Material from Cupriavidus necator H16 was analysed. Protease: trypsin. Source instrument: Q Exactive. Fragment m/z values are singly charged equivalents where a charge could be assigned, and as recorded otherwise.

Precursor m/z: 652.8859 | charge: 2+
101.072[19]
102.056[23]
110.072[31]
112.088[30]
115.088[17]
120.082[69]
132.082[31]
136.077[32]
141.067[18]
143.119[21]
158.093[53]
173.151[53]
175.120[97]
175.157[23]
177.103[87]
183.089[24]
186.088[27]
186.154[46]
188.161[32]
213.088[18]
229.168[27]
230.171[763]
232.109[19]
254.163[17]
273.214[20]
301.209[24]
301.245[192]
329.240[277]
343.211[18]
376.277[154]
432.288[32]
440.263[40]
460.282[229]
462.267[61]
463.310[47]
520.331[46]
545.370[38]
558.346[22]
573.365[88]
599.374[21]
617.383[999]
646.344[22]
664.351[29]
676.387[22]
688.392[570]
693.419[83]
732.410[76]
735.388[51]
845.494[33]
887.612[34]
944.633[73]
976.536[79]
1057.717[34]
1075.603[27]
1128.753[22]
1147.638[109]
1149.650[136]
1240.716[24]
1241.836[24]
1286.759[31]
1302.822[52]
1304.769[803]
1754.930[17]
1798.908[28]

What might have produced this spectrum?
(tmt)-VMIDPGSK(tmt) (almost certain)

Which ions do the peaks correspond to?
y1 = 376.28 | y2 = 463.31 | y3 = 520.33 | y4 = 617.38 | y5 = 732.41 | y6 = 845.49 | y7 = 976.54 | b1 = 329.24 | b2 = 460.28 | b3 = 573.37 | b4 = 688.39 | y4-H2O = 599.37 | a1 = 301.25 | a2 = 432.29 | a3 = 545.37 | parent = 1304.77 | internal DP = 213.09 | tag ion = 230.17

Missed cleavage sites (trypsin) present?
No missed cleavages.

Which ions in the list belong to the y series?
y1, y2, y3, y4, y5, y6 and y7.